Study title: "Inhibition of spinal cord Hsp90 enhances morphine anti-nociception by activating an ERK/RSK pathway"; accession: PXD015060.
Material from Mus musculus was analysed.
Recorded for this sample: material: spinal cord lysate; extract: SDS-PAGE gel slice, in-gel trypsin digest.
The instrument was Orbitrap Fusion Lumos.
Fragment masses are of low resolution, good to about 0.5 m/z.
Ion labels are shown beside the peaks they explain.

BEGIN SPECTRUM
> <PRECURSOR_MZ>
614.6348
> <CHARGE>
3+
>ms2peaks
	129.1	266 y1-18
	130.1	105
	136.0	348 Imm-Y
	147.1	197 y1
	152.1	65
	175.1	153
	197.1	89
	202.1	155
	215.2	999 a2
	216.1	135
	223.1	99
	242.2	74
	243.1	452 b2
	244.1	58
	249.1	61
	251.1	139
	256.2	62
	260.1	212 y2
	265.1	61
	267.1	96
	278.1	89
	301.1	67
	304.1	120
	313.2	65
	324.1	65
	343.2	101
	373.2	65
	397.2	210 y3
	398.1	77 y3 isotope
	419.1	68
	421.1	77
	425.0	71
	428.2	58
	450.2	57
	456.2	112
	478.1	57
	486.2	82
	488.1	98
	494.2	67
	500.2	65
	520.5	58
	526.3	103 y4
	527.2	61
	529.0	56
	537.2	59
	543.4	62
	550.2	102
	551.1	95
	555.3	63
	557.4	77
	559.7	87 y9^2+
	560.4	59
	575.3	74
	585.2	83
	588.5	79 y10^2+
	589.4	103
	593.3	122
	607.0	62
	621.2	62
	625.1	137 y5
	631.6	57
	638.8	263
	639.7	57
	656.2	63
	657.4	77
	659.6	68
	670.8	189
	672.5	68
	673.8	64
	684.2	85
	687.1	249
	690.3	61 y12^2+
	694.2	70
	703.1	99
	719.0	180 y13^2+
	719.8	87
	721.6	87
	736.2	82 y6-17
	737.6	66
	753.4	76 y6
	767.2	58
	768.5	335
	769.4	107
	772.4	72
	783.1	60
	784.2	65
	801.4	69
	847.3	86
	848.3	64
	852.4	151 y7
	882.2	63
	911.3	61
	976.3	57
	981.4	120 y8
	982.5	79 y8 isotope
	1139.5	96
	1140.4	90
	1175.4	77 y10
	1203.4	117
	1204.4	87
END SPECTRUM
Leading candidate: LEYGGM(ox)GHEVQVEHIK (prob. 99%)
PTMs: oxidation on M6
Error: +2.6 ppm
Matched intensity: 36%
From protein: Carboxymethylenebutenolidase homolog (Cmbl, Q8R1G2)
Species: Mus musculus
Residues the ladder does not order: L1-E2, G5-M6